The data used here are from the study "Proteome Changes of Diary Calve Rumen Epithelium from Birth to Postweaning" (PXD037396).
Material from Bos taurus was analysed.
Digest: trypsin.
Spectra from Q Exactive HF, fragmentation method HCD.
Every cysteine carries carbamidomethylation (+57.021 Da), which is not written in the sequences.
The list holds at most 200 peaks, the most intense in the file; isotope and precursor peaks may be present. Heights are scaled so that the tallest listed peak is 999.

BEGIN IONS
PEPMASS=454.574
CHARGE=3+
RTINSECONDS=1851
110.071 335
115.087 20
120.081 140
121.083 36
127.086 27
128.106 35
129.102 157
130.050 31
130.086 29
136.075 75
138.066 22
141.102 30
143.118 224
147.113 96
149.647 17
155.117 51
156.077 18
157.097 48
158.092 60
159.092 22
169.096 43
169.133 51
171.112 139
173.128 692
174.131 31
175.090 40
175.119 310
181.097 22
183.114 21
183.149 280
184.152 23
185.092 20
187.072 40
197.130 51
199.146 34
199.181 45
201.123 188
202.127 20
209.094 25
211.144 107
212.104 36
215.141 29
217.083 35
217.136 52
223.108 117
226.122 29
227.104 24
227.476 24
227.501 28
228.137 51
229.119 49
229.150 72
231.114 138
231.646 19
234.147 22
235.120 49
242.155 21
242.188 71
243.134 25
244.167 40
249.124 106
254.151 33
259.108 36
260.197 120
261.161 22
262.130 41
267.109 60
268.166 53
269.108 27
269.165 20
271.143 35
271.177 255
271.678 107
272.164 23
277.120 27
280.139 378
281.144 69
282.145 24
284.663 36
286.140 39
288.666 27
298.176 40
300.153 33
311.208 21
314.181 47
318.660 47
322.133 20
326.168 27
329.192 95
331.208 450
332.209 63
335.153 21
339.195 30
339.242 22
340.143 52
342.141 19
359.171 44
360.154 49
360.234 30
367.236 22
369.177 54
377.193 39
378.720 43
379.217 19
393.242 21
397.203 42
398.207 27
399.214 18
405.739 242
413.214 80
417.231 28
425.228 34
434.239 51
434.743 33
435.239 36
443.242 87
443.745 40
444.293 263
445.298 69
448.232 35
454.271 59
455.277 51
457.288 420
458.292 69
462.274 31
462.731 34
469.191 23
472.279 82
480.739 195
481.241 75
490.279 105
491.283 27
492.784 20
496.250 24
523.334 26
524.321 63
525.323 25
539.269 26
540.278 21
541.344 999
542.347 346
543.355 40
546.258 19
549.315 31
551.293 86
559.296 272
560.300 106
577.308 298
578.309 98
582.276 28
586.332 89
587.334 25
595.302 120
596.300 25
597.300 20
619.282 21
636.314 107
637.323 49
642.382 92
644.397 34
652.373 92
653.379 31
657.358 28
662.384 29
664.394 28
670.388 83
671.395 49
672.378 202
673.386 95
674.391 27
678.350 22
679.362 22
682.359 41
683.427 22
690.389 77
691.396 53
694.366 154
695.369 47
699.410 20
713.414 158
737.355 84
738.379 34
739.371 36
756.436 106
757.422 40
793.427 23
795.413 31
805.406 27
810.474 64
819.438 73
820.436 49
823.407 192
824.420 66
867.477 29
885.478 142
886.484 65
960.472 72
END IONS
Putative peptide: EFTVEGLEPGRK (0.90)
Mods: none; Molecular formula: C60H96N16O20; Monoisotopic mass: 1360.6987 Da; Share of listed intensity explained: 13%
Labelled peaks: 147.113 y1+ +K, 360.234 y3+ +GR, 457.288 y4+ +P, 229.150 y4++, 586.332 y5+ +E, 699.410 y6+ +L, 756.436 y7+ +G, 378.720 y7++, 885.478 y8+ +E, 443.242 y8++, 492.784 y9++ +V, 277.120 b2+ +EF, 129.102 y1-H2O+, 130.086 y1-NH3+, 284.663 y5-H2O++, 867.477 y8-H2O+, 434.239 y8-H2O++, 259.108 b2-H2O+, 360.154 b3-H2O+, 249.124 a2+, 120.081 imm F, 121.083 imm F 13C, 434.743 y8-H2O++ 13C, 443.745 y8++ 13C, 458.292 y4+ 13C, 587.334 y5+ 13C, 886.484 y8+ 13C
Probably co-isolated: VPAGLPDLK (2+), giving 260.197 y2+, 268.166 b3+, 472.279 y4+, 642.382 y6+, 713.414 y7+, 810.474 y8+